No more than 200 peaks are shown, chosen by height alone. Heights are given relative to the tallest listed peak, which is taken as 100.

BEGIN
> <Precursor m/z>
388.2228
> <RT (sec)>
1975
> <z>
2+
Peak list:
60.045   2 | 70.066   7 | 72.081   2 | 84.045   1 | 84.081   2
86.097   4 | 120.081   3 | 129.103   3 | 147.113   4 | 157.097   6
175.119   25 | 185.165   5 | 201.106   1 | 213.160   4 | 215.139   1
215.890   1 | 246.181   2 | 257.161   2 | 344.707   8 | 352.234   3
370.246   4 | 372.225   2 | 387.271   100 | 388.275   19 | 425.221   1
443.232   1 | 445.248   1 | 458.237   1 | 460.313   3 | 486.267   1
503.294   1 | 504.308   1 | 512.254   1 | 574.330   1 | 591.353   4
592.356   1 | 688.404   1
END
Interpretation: SPMTLVK
How sure: 98%
PTMs: none; Molecular formula: C34H62N8O10S; Monoisotopic mass: 774.4310 Da; Intensity explained: 28%; Source protein: Lysine-specific demethylase 4C (Kdm4c, Q8VCD7); Residues: 580-586; Protein's organism: Mus musculus; Observed mass: 774.431 Da
Ion assignments: 147.113 (y1 +K); 246.181 (y2 +V); 460.313 (y4 +TL); 591.353 (y5 +M); 688.404 (y6 +P); 344.707 (y6^2+); 129.103 (y1-H2O); 574.330 (y5-NH3); 512.254 (b5-H2O); 60.045 (a1); 157.097 (a2); 185.165 (int LV-CO); 213.160 (int LV); 215.139 (int TL); 443.232 (int PMTL); 445.248 (int MTLV); 70.066 (Imm-P); 72.081 (Imm-V); 84.081 (Imm-K-NH3); 86.097 (Imm-L/I); 592.356 (y5 isotope)

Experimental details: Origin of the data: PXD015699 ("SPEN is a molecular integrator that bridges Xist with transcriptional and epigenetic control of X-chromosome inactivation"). The material is from Mus musculus. Conditions of this sample: material: nuclear extract; extract: GFP-trap immunoprecipitate. Digested with trypsin. MS instrument: Q Exactive HF-X | fragmentation: HCD.